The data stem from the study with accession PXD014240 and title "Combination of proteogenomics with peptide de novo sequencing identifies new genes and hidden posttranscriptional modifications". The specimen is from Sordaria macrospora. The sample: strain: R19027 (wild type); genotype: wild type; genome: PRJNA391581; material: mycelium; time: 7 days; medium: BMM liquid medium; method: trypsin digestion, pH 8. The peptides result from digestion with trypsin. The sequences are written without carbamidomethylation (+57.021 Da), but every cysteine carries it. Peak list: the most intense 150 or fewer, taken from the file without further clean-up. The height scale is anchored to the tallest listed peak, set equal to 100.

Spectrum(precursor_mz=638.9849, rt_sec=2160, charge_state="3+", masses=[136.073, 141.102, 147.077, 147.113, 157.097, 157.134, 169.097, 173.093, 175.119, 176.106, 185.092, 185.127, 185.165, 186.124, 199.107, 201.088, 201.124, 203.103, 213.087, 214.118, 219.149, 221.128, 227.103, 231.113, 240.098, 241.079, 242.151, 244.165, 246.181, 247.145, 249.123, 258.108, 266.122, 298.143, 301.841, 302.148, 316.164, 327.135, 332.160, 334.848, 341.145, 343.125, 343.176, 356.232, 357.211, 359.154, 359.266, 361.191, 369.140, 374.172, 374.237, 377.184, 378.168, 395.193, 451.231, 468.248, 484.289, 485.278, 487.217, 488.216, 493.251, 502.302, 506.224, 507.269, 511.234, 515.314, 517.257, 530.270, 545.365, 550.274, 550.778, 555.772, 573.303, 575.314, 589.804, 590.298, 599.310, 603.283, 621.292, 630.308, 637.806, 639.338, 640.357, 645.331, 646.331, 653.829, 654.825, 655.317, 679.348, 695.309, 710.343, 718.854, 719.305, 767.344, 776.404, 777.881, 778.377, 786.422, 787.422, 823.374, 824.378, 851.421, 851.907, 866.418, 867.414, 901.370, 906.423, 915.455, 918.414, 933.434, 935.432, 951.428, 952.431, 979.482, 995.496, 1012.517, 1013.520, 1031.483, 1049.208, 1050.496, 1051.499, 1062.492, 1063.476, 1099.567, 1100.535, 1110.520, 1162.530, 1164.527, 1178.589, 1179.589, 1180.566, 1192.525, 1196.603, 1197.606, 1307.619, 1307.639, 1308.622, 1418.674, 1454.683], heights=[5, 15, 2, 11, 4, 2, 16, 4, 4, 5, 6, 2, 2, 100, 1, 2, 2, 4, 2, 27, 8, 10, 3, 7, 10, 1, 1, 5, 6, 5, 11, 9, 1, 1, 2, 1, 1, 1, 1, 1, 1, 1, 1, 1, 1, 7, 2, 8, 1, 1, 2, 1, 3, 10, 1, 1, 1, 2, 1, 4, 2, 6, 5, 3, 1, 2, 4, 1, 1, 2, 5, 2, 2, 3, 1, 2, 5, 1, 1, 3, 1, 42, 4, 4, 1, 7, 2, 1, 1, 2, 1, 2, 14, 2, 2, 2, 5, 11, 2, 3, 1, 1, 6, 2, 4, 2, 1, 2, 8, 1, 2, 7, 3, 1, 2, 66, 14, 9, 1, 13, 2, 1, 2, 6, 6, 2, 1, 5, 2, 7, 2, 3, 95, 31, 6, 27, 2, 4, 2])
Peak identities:
147.113  y1 +K
246.181  y2 +V
374.237  y3 +Q
502.302  y4 +Q
786.422  y6 +FH
915.455  y7 +E
1012.517  y8 +P
1099.567  y9 +S
550.274  y9(2+)
1196.603  y10 +P
777.881  y13(2+) +TEQ
851.421  y14(2+) +F
214.118  b2 +NV
361.191  b3 +F
356.232  y3-18
357.211  y3-17
484.289  y4-18
485.278  y4-17
995.496  y8-17
1178.589  y10-18
1179.589  y10-17
589.804  y10-18(2+)
590.298  y10-17(2+)
1307.639  y11-17
653.829  y11-18(2+)
718.854  y12-17(2+)
343.176  b3-18
186.124  a2
157.097  int PS-28
185.092  int PS
199.107  int PE-28
219.149  int VF-28
221.128  int FT-28
227.103  int PE
231.113  int FT-18
240.098  int EQ-18
247.145  int VF
249.123  int FT
258.108  int EQ
266.122  int HQ
341.145  int TEQ-18
359.154  int TEQ
374.172  int PEF
378.168  int FTE
493.251  int HQQV
506.224  int FTEQ
695.309  int PSPEFH
767.344  int PEFHQQ
787.422  y6+i
1013.520  y8+i
1197.606  y10+i
Possible sequences:
1) NVFTEQPSPEFHQQVK [99%]
Calculated monoisotopic mass: 1913.9272 Da
Explained intensity: 64%
Cleavages seen: 11 of 15
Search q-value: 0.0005
Source protein: MIF4G domain-containing protein (SMACR_02142, A0A8S8ZRA9)
Specificity: one end was not made by the enzyme